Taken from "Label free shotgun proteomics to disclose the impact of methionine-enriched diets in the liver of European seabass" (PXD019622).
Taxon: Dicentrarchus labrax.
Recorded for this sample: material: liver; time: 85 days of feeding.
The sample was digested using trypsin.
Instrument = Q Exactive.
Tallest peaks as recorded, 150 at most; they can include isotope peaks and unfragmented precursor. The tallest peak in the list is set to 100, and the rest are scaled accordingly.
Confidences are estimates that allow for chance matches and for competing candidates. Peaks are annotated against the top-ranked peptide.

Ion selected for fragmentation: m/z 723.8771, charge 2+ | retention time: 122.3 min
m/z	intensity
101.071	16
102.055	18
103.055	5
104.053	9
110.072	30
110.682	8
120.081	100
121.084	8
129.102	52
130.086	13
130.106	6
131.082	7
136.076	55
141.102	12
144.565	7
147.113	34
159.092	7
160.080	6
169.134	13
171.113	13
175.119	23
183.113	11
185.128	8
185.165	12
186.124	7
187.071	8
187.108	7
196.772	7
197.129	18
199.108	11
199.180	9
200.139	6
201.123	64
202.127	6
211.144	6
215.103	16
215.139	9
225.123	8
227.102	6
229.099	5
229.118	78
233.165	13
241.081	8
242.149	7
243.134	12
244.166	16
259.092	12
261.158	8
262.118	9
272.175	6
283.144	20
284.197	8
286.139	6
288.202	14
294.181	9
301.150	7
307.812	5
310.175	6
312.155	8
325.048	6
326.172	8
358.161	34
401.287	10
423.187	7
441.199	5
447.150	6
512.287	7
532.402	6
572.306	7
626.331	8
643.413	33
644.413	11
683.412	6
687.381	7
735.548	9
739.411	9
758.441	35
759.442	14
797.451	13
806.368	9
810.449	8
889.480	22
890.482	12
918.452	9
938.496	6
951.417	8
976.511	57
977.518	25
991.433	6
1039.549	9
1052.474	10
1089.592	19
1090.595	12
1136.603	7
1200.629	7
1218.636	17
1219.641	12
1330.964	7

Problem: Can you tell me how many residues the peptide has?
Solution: 12 residues in total.

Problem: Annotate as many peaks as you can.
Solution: 102.055 Imm-E | 104.053 Imm-M | 175.119 y1 | 201.123 a2 | 202.127 a2 isotope | 229.118 b2 | 288.202 y2 | 358.161 b3 | 401.287 y3 | 643.413 y5 | 644.413 y5 isotope | 758.441 y6 | 759.442 y6 isotope | 889.480 y7 | 890.482 y7 isotope | 976.511 y8 | 977.518 y8 isotope | 1089.592 y9 | 1090.595 y9 isotope | 1200.629 y10-H2O | 1218.636 y10 | 1219.641 y10 isotope

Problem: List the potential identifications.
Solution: VEELSMDLEILR
Conf.: secure